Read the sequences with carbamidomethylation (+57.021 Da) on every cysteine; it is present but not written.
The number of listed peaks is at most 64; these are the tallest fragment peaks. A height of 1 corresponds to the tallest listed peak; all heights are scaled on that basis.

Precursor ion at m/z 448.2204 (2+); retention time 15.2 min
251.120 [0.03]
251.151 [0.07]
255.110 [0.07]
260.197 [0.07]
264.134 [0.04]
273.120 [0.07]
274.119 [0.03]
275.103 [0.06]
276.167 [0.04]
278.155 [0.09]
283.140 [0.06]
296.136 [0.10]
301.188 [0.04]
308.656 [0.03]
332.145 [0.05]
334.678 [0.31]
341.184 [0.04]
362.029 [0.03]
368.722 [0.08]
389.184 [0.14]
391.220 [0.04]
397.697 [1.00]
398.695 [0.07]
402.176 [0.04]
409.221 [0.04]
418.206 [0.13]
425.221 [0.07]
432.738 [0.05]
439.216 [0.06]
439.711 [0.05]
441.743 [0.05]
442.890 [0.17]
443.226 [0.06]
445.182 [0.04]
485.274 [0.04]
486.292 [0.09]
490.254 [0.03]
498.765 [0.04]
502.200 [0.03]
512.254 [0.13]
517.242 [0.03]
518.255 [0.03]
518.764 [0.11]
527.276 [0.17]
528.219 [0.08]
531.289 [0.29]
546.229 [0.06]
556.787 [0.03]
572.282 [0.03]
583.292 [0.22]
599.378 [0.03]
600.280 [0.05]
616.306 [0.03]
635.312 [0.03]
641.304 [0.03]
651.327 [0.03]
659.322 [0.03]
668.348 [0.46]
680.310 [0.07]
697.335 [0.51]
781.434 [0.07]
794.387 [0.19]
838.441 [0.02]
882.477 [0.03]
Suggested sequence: TPNASFMK, firm, 99%
PTMs: none
Monoisotopic mass: 894.4269 Da
Bonds covered: 6 of 7
Source protein: DNA topoisomerase domain protein (MXAN_1532, Q1DC39)
Protein positions: 24-31
Observed mass: 894.426 Da
Assignments: y7++ (397.697), y6 (697.335), y5 (583.292), y7 (794.387), y7-NH3++ (389.184), y4 (512.254), y2 (278.155), internal-NAS-H2O (255.110), y3 (425.221), y6-NH3 (680.310), internal-NAS (273.120), internal-PNA (283.140), p-H2O++ (439.216), b6-H2O (600.280), p-NH3++ (439.711), internal-PNASF (517.242)

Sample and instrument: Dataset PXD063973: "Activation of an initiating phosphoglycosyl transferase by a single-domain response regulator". The sample was prepared from Myxococcus xanthus DK 1622. Experimental condition: strain: DK1622 background; material: cells. The proteins had been digested by trypsin. Instrument used: Orbitrap Exploris 480. Fragmentation used: HCD.